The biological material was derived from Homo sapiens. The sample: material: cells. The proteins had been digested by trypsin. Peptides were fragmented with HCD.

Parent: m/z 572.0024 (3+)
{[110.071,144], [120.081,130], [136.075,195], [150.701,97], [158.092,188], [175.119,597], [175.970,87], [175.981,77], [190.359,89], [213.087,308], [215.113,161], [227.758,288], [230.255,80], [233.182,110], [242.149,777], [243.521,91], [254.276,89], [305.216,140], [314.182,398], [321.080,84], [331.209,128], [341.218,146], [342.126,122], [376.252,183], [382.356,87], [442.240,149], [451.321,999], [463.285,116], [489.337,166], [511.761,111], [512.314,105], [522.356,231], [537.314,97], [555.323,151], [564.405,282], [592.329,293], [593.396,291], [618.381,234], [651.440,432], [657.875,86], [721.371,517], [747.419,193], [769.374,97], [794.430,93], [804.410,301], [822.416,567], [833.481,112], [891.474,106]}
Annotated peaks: 451.321: y(1) | 564.405: y(2) | 651.440: y(3) | 376.252: b(1) | 463.285: b(2) | 592.329: b(3) | 721.371: b(4) | 822.416: b(5) | 804.410: b(5)-H2O | 305.216: tag ion
Putative peptide: [+304.2071]-ASEETLQSLK[+304.2071] [99%]
Modifications: a TMTpro tag on the N-terminus and a TMTpro tag on K10 | Formula: C62[13C]14H130N14[15N]4O25 | Theoretical neutral mass: 1712.9806 Da | Backbone bonds with an ion: 8 of 9 | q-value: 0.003 | Measured neutral mass: 1712.985 Da